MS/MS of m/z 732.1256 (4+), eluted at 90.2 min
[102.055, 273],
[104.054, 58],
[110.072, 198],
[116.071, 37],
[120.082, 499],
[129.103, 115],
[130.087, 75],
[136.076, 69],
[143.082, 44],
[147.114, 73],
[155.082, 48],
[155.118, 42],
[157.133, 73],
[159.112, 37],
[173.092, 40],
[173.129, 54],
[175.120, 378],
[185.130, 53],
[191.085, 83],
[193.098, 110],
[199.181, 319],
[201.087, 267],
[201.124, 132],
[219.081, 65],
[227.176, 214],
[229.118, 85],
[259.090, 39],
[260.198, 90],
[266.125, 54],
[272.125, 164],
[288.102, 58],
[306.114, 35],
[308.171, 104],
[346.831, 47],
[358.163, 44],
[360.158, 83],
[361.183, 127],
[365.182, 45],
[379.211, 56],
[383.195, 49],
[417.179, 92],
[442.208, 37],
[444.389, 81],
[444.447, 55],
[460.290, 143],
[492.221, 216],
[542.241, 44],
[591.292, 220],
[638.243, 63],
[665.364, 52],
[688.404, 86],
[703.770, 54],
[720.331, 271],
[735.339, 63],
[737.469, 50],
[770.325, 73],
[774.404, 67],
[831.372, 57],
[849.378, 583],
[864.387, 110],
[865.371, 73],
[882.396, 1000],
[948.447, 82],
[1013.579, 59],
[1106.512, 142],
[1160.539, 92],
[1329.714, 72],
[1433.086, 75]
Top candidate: LGHAATDSEIAEALSMSVEEFHQVLLK (confidence 90%)
Chemical formula: C128H205N33O43S
Calculated monoisotopic mass: 2924.4590 Da
Precursor error: +4.9 ppm
Matched intensity: 38%
Bonds covered: 7 of 26
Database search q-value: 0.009
Precursor neutral mass: 2924.473 Da
Residues whose order the peaks leave open: L1-H3, A5-E9, I10-E19, E20-F21, H22-L25
Peak assignments:
y1 +K: 147.114
y2 +L: 260.198
y6: 737.469
y8 +EF: 1013.579
b3 +LGH: 308.171
b4 +A: 379.211
b9: 882.396
y1-H2O: 129.103
y1-NH3: 130.087
b8-H2O: 735.339
b9-H2O: 864.387
internal GHA: 266.125
internal AEA: 272.125
internal SMS-H2O: 288.102
internal SMS: 306.114
internal VEE: 358.163
Imm-E: 102.055
Imm-M: 104.054
Imm-H: 110.072
Imm-F: 120.082
Further peaks fit a co-eluting peptide: IIEGPFDTFAGTVEEVMADR (3+), giving y1 175.120, b2 227.176, y3 361.183, y4 492.221, y5 591.292, y6 720.331, y7 849.378, y8 948.447, y10 1106.512

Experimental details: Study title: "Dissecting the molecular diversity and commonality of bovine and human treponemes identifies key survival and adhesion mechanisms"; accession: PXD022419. Sample conditions: material: cell pellet. Digestion protease: trypsin. Instrument for these spectra: Q Exactive.